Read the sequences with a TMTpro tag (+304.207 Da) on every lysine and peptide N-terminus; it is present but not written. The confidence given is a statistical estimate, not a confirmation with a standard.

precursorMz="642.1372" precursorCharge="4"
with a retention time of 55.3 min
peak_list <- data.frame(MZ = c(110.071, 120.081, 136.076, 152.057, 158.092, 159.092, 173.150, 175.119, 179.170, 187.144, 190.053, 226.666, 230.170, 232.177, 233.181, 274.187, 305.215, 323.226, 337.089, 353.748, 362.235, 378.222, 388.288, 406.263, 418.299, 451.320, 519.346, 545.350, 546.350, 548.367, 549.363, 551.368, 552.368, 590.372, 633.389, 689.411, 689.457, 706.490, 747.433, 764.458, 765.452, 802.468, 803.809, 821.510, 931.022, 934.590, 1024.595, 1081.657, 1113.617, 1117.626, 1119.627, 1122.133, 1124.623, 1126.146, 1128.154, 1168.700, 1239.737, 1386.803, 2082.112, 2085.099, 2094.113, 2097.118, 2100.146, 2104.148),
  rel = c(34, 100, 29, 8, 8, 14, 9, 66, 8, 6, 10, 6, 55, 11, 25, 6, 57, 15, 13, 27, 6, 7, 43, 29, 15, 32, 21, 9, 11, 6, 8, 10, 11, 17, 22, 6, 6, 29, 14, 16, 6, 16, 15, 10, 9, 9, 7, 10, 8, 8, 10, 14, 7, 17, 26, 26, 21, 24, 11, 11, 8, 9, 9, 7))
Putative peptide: TLNNKFASFIDKVR (high, 99%)
Mods: only the fixed ones
Molecular formula: C99[13C]21H196N24[15N]6O30
Explained intensity: 43%
Bonds covered: 11 of 13
Residues whose order the peaks leave open: S8-I10
Peak labels:
120.081: immonium F
158.092: y1-NH3
175.119: y1
274.187: y2
305.215: tag ion
353.748: y3++
406.263: b1
519.346: b2
590.372: b5++
633.389: b3
689.457: y3-NH3
706.490: y3
747.433: b4
821.510: y4
1168.700: y7
1239.737: y8
1386.803: y9

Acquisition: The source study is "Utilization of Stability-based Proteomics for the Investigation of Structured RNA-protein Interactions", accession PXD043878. Taxonomy: Homo sapiens. Recorded for this sample: strain: LNCaP; material: nuclear lysate. Digestion enzyme: trypsin. For these measurements the instrument was Orbitrap Exploris 480 and fragmentation was done by HCD.